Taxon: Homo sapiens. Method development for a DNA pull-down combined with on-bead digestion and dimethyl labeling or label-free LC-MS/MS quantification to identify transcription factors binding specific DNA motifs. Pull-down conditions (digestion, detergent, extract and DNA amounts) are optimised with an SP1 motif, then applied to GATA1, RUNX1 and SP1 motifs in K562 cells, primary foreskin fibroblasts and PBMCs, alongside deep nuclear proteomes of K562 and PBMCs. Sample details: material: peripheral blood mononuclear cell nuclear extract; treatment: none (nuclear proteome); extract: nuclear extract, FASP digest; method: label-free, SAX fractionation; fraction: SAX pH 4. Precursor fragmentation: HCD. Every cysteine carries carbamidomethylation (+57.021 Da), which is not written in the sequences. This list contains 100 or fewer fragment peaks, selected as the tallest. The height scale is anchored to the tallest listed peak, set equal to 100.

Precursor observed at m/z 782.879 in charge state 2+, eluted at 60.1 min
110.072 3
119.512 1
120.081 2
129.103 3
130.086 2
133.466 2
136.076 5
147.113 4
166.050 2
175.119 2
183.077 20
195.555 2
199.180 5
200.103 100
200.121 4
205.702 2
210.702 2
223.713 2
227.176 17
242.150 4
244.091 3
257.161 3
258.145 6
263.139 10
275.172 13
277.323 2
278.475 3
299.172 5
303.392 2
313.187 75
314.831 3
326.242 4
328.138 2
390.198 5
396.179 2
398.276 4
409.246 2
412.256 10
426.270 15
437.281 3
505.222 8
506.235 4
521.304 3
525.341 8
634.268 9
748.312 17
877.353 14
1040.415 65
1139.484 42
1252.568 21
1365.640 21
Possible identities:
1. AQLLVYENEDDQK (near certain, 99%)
Mods: none
Formula: C67H105N17O26
Theoretical neutral mass: 1563.7417 Da
Intensity explained: 85%
Backbone bonds with an ion: 11 of 12
Measured neutral mass: 1563.743 Da
Identified fragments: 147.113 y1; 275.172 y2; 390.198 y3; 505.222 y4; 634.268 y5; 748.312 y6; 877.353 y7; 1040.415 y8; 1139.484 y9; 1252.568 y10; 200.103 b2; 313.187 b3; 426.270 b4; 525.341 b5; 129.103 y1-H2O; 130.086 y1-NH3; 257.161 y2-H2O; 258.145 y2-NH3; 183.077 b2-NH3; 409.246 b4-NH3; 398.276 a4; 199.180 int(LL-CO); 227.176 int(LL); 242.150 int(QL); 244.091 int(EN); 263.139 int(VY); 326.242 int(LLV); 136.076 imm(Y)